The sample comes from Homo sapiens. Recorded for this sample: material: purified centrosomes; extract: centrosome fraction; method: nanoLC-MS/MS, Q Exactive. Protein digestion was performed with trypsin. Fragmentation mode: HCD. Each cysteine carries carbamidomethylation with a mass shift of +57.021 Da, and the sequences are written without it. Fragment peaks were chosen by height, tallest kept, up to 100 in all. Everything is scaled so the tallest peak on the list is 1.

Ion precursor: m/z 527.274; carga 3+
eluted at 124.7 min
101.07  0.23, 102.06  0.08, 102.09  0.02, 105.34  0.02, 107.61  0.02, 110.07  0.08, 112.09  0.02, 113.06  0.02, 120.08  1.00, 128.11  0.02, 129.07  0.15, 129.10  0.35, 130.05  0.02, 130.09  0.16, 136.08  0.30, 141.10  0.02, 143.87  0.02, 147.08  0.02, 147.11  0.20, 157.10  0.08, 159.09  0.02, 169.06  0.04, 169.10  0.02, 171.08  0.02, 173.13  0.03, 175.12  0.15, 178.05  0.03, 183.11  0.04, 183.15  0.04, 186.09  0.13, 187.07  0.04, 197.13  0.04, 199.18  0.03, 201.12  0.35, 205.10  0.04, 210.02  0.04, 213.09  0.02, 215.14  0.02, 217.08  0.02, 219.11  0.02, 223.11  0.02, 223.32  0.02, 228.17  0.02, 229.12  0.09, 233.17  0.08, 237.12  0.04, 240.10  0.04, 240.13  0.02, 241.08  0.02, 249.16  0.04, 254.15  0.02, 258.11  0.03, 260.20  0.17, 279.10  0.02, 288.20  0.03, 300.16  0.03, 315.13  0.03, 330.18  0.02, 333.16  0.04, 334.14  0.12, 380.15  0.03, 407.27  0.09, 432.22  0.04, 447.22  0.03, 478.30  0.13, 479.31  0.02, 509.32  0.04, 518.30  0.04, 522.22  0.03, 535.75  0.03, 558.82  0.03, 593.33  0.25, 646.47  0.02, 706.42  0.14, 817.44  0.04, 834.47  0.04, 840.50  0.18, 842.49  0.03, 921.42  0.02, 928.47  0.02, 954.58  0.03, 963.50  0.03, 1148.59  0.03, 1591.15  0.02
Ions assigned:
- 101.07: a2
- 102.06: immonium E
- 120.08: immonium F
- 129.07: b2
- 129.10: y1-H2O
- 130.09: y1-NH3
- 147.11: y1
- 157.10: internal GV
- 186.09: internal GQ
- 187.07: internal DA
- 201.12: internal ID-CO
- 205.10: internal FG
- 219.11: internal AF
- 229.12: internal ID
- 240.10: internal QE-H2O
- 258.11: internal QE
- 260.20: y2
- 300.16: internal IDA
- 315.13: internal GQE
- 333.16: b4
- 334.14: internal DAF
- 407.27: y3
- 432.22: b5
- 447.22: internal IDAF
- 478.30: y4
- 593.33: y5
- 706.42: y6
- 817.44: y7-NH3
- 834.47: y7
- 1148.59: y10
Proposed sequence: GAFGVGQEQIDAFLK (confidence 0.98)
Theoretical neutral mass: 1578.8042 Da; Cleavages seen: 10 of 14